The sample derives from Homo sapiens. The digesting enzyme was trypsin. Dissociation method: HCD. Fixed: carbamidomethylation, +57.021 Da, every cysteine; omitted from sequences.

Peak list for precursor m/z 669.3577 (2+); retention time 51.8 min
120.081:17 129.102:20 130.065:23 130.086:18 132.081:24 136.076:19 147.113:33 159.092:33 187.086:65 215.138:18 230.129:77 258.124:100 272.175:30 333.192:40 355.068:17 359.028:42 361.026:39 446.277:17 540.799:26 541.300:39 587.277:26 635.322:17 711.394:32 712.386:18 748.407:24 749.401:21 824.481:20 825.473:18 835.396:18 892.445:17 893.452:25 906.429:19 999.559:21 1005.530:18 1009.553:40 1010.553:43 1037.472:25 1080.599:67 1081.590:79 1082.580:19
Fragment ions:
| m/z | ion |
|---|---|
| 147.113 | y1 |
| 333.192 | y2 |
| 446.277 | y3 |
| 711.394 | y5 |
| 824.481 | y6 |
| 1009.553 | y8 |
| 1080.599 | y9 |
| 540.799 | y9(2+) |
| 258.124 | b2 |
| 892.445 | b8 |
| 1005.530 | b9 |
| 129.102 | y1-H2O |
| 130.086 | y1-NH3 |
| 230.129 | a2 |
| 159.092 | immonium W |
| 1010.553 | y8 isotope |
Candidate: AWAGQLHQLWK (prob. 99%)
Elemental formula: C64H92N18O14 | Mass error: -2.4 ppm | Protein match: Trehalase (TREH, O43280) | Residues: 126-136 | Organism: Homo sapiens | Order not shown by the fragments: A1-W2, G4-Q5, H7-Q8